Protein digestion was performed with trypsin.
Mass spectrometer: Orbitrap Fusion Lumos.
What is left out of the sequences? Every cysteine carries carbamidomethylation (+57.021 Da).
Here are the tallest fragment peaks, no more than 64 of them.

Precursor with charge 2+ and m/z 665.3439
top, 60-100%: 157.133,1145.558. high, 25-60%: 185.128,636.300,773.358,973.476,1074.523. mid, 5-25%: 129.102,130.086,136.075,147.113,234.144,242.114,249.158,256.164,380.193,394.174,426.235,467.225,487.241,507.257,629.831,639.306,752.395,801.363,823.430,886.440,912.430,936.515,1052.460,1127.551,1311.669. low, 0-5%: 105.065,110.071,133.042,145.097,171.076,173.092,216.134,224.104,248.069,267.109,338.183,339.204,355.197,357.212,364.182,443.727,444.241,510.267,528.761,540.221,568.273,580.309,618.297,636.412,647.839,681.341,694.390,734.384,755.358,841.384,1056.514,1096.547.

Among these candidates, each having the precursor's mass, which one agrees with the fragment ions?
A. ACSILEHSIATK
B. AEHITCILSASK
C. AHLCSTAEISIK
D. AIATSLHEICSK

The answer is D.

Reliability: very high
Peak assignments: 110.071 immonium H; 129.102 y1-H2O; 130.086 y1-NH3; 133.042 immonium C(cam); 145.097 AT-CO internal; 147.113 y1; 157.133 a2; 173.092 AT internal; 185.128 b2; 216.134 y2-H2O; 234.144 y2; 248.069 CS internal; 256.164 b3; 267.109 HE internal; 338.183 SLH internal; 339.204 b4-H2O; 357.212 b4; 380.193 LHE internal; 394.174 y3; 426.235 b5-H2O; 443.727 y7^2; 444.241 b5; 467.225 SLHE internal; 487.241 y8^2; 507.257 y4; 528.761 y9-H2O^2; 540.221 HEIC internal; 618.297 y5-H2O; 629.831 y11^2; 636.300 y5; 694.390 b7; 755.358 y6-H2O; 773.358 y6; 823.430 b8; 886.440 y7; 936.515 b9; 973.476 y8; 1056.514 y9-H2O; 1074.523 y9; 1096.547 b10; 1127.551 y10-H2O; 1145.558 y10